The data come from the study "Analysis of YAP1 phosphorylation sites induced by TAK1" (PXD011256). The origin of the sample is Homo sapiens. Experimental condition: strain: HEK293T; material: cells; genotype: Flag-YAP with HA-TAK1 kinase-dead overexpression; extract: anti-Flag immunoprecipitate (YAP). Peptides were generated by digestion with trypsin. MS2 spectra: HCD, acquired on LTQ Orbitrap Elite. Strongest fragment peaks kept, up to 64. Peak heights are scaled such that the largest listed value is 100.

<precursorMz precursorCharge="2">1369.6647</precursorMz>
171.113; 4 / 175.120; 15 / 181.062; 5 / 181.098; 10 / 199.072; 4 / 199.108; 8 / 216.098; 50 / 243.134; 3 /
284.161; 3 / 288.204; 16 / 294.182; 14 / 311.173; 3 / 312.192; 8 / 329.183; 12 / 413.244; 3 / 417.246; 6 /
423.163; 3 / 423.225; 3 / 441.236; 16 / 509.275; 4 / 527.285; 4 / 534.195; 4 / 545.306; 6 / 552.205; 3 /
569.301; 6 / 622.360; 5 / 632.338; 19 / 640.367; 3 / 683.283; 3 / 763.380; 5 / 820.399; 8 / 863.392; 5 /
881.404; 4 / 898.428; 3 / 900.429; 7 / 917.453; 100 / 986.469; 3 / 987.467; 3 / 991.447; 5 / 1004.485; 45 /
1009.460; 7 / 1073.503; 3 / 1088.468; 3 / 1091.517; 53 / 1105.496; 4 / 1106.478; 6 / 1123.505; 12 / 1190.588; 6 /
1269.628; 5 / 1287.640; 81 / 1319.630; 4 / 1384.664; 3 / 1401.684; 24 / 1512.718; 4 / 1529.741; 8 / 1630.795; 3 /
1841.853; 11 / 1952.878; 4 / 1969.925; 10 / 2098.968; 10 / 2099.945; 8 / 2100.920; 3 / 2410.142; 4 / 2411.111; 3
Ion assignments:
  171.113 internal-PT-CO
  175.120 y_1
  181.098 internal-PT-H2O
  199.072 b_2-NH3
  199.108 internal-PT
  216.098 b_2
  243.134 internal-LE
  284.161 internal-PVS
  288.204 y_2
  294.182 internal-LPT-H2O
  311.173 b_3-H2O
  312.192 internal-LPT
  329.183 b_3
  417.246 y_3
  441.236 internal-PTLE
  509.275 b_5-H2O
  527.285 b_5
  545.306 y_4
  622.360 b_6-H2O
  632.338 y_5
  640.367 b_6
  763.380 y_6
  820.399 y_7
  900.429 y_8-NH3
  917.453 y_8
  986.469 y_9-H2O
  987.467 y_9-NH3
  1004.485 y_9
  1073.503 y_10-H2O
  1091.517 y_10
  1190.588 y_11
  1269.628 y_12-H2O
  1287.640 y_12
  1319.630 b_13-H2O
  1384.664 y_13-NH3
  1401.684 y_13
  1512.718 y_14-NH3
  1529.741 y_14
  1630.795 y_15
  1841.853 y_18
  1952.878 y_19-NH3
  1969.925 y_19
  2098.968 y_20
  2410.142 y_23
Best match: SQLPTLEQD[Dehydrated]GGTQNPVSSPGMSQELR, 0.80; alternatively SQLPTLEQDGGT[Dehydrated]QNPVSSPGMSQELR, 0.05
These differ only in where the modification sits.
Neutral mass: 2737.315 Da